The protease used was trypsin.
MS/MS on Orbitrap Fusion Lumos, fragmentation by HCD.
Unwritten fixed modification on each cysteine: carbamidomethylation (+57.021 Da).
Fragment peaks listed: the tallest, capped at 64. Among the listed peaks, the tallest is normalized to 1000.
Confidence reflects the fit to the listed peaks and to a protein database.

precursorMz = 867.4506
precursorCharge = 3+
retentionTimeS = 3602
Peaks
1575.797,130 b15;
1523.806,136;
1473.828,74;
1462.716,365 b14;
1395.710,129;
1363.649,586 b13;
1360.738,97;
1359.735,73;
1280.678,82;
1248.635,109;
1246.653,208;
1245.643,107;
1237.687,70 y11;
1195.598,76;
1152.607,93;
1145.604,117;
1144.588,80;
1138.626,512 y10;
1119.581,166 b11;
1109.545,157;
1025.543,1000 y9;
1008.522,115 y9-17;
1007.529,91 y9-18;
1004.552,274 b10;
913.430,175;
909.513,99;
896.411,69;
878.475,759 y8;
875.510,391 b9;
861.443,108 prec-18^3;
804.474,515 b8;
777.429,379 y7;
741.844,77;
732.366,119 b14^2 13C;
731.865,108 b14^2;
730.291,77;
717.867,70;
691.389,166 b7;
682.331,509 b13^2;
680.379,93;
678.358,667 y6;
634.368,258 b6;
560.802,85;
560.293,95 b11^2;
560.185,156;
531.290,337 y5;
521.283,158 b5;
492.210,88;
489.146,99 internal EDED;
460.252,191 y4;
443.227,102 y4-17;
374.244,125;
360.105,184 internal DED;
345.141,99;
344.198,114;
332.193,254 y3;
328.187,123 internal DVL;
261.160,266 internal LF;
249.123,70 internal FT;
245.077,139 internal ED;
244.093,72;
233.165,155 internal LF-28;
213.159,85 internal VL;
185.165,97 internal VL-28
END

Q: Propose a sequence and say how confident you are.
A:
#1 ALAHQLGLAEDEDVLFTVFAQGQK, probability 99%

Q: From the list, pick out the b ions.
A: b5, b6, b7, b8, b9, b10, b11, b13, b14 and b15.

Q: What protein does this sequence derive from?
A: Plexin-A1 (PLXNA1, Q9UIW2), residues 323 to 346.

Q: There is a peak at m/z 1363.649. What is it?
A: m/z 1363.649 is b13: the first 13 residues (ALAHQLGLAEDED), charge 1+.

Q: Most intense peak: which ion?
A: m/z 1025.543 is identified as y9, representing the last 9 residues (FTVFAQGQK), charge 1+.